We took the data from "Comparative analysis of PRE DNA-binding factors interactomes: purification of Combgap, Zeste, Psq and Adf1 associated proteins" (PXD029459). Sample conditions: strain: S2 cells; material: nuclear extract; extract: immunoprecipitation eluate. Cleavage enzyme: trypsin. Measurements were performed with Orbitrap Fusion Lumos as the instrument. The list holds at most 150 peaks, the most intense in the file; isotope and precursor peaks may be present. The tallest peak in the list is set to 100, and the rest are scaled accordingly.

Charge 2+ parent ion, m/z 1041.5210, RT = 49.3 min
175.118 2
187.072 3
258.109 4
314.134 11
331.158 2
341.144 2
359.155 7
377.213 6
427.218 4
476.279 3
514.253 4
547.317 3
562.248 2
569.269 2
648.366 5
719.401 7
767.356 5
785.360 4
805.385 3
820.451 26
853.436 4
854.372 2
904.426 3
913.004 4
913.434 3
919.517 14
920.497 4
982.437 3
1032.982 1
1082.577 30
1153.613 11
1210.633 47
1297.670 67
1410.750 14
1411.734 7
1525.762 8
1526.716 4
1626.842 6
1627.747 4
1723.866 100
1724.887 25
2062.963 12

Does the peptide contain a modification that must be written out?
Negative.

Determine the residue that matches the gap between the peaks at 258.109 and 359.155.
The difference is 101.046, which corresponds to threonine (T), residue mass 101.048.

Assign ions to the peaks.
mz,ion
175.118,y1 +R
377.213,y3 +TT
476.279,y4 +V
547.317,y5 +A
648.366,y6 +T
719.401,y7 +A
820.451,y8 +T
919.517,y9 +V
1082.577,y10 +Y
1153.613,y11 +A
1210.633,y12 +G
1297.670,y13 +S
1410.750,y14 +L
1525.762,y15 +D
1626.842,y16 +T
1723.866,y17 +P
187.072,b2 +AD
258.109,b3 +A
359.155,b4 +T
785.360,b8
853.436,y17-H2O++
341.144,b4-H2O
767.356,b8-H2O
854.372,b9-H2O
982.437,b11-H2O
331.158,a4
314.134,internal PTD
427.218,internal PTDL

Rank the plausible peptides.
ADATPTDLSGAYVTATAVTTR (99%)

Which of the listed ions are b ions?
b2, b3, b4 and b8.

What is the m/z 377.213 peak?
At m/z 377.213 the ion is y3, which denotes the last 3 residues (TTR), charge 1+.